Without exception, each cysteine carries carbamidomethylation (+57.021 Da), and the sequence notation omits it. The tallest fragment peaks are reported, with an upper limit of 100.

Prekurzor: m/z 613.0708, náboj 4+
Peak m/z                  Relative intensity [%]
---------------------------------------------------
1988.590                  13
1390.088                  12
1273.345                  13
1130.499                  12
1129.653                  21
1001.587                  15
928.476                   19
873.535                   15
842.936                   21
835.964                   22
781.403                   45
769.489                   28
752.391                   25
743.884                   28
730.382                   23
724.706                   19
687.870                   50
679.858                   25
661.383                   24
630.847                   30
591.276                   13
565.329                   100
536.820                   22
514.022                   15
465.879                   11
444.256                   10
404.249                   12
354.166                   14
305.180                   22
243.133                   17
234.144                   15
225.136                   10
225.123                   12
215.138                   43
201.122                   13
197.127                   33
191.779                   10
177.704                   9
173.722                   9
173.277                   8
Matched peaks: 215.138 (a(2)), 225.123 (b(2)-H2O), 234.144 (y(2)), 243.133 (b(2)), 305.180 (y(3)), 354.166 (b(3)-H2O), 404.249 (y(4)), 536.820 (y(10)++), 565.329 (y(11)++), 630.847 (y(12)++), 661.383 (y(6)), 687.870 (y(13)++), 743.884 (y(14)-NH3++), 752.391 (y(14)++), 781.403 (b(7)-H2O), 873.535 (y(8)), 928.476 (b(8)-H2O), 1001.587 (y(9)), 1129.653 (y(11))
Possible peptides:
#1 EIELKDAFENMGAQLVKEVASK 0.99
Mods: none
Formula: C107H177N27O36S
Error: -1.2 ppm
Intensity explained: 61%
Observed mass: 2448.254 Da
Order not fixed by the main ion series: E1-I2, E3-F8, L15-V16, K17-E18, S21-K22

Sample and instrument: The sample was digested using trypsin. Spectra were recorded on Orbitrap Fusion Lumos using HCD fragmentation.